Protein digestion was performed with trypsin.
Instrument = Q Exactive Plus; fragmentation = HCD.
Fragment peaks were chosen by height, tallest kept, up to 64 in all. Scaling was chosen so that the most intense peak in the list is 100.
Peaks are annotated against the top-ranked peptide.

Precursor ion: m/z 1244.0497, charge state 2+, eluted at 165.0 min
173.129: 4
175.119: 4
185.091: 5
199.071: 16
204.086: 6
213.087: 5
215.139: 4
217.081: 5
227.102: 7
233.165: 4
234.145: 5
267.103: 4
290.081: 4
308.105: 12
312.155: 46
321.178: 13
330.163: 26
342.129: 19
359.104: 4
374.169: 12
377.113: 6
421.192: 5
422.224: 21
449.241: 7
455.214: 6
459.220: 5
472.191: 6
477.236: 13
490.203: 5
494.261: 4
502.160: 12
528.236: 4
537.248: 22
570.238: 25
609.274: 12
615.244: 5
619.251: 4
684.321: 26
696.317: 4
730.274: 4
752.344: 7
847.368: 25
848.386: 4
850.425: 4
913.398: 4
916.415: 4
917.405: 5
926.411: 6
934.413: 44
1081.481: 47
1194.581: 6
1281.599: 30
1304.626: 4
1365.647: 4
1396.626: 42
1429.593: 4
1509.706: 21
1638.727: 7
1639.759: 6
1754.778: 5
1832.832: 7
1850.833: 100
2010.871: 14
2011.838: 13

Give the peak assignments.
234.15 → y2 +SK
321.18 → y3 +S
422.22 → y4 +T
537.25 → y5 +D
684.32 → y6 +F
847.37 → y7 +Y
934.41 → y8 +S
1081.48 → y9 +F
1194.58 → y10 +L
1281.60 → y11 +S
1396.63 → y12 +D
1509.71 → y13 +L
1638.73 → y14 +E
1850.83 → y16 +PD
2010.87 → y17 +C[+57.0215]
217.08 → b2 +ES
330.16 → b3 +L
477.24 → b4 +F
916.42 → y8-18
917.41 → y8-17
1832.83 → y16-18
199.07 → b2-18
312.16 → b3-18
459.22 → b4-18
619.25 → b5-18
449.24 → a4
185.09 → PD-28 internal
213.09 → PD internal
308.11 → FC[+57.0215] internal
342.13 → PDE internal
421.19 → LFC[+57.0215] internal
455.21 → PDEL internal
502.16 → C[+57.0215]PDE internal
570.24 → PDELD internal

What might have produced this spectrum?
ESLFC[+57.0215]PDELDSLFSYFDTSSK [0.99]

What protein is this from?
Arf-GAP with coiled-coil, ANK repeat and PH domain-containing protein (Acap2, A0A338P6P6), residues 561 to 581.

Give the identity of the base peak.
The peak at m/z 1850.833 is the ion y16, which here means the last 16 residues (PDELDSLFSYFDTSSK), charge 1+.

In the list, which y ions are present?
y2, y3, y4, y5, y6, y7, y8, y9, y10, y11, y12, y13, y14, y16 and y17.

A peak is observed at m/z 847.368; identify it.
For m/z 847.368, the assignment is y7: the last 7 residues (YFDTSSK), charge 1+.